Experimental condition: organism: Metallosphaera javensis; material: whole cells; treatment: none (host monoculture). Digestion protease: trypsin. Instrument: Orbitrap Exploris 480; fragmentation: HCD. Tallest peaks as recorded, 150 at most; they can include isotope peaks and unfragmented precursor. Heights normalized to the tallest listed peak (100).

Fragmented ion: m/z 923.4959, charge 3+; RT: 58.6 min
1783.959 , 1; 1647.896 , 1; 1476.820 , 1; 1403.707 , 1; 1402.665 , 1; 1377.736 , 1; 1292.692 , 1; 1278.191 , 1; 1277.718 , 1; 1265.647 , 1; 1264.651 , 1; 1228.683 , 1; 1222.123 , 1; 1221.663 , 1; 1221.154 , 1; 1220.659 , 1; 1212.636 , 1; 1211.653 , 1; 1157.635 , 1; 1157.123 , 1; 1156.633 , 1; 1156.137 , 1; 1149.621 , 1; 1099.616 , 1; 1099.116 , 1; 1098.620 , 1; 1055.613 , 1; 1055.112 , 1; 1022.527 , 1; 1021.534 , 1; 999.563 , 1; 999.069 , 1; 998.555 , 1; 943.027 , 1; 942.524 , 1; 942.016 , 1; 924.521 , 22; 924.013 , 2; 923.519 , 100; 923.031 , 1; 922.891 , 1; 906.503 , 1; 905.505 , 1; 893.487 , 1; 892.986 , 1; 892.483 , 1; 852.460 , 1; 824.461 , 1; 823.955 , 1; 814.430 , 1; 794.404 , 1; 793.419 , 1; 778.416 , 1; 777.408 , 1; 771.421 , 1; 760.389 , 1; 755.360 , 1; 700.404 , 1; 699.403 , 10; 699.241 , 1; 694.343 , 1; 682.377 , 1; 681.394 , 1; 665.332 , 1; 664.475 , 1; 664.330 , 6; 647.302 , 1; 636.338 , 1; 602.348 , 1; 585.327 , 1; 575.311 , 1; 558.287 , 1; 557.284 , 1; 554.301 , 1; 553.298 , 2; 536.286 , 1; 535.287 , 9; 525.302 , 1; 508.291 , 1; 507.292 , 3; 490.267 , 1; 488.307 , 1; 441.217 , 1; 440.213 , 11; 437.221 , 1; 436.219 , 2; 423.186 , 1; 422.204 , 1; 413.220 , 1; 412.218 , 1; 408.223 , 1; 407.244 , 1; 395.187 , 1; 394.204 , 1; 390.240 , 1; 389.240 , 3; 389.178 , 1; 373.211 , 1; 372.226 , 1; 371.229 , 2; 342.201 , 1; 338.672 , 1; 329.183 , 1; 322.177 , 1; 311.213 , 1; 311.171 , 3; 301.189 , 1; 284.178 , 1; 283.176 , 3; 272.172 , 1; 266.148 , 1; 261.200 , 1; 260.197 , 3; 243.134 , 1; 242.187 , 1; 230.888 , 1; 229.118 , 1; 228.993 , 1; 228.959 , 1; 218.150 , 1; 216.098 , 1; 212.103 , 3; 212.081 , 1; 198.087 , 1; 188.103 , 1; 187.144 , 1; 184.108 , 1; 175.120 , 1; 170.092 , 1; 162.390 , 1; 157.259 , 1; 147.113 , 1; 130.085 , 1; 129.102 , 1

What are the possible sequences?
- GGTIEDSILVHGLVLDKEVVHPGMPR	very strong

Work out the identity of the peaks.
175.120 -> y1, 272.172 -> y2, 557.284 -> y5, 694.343 -> y6, 793.419 -> y7, 892.483 -> y8, 1021.534 -> y9, 1149.621 -> y10, 575.311 -> y10++, 1264.651 -> y11, 1377.736 -> y12, 1476.820 -> y13, 823.955 -> y15++, 1783.959 -> y16, 942.016 -> y17++, 998.555 -> y18++, 1055.112 -> y19++, 1098.620 -> y20++, 1156.137 -> y21++, 1220.659 -> y22++, 216.098 -> b3, 329.183 -> b4, 1292.692 -> b13, 1211.653 -> y22-H2O++, 198.087 -> b3-H2O, 311.171 -> b4-H2O, 440.213 -> b5-H2O, 755.360 -> b8-H2O, 188.103 -> a3, 301.189 -> a4, 407.244 -> int. LVHG, 441.217 -> b5-H2O isotope, 558.287 -> y5 isotope, 824.461 -> y15++ isotope, 893.487 -> y8 isotope, 942.524 -> y17++ isotope, 943.027 -> y17++ 2nd isotope, 1055.613 -> y19++ isotope, 1099.116 -> y20++ isotope, 1099.616 -> y20++ 2nd isotope, 1156.633 -> y21++ isotope, 1221.154 -> y22++ isotope, 1221.663 -> y22++ 2nd isotope, 1265.647 -> y11 isotope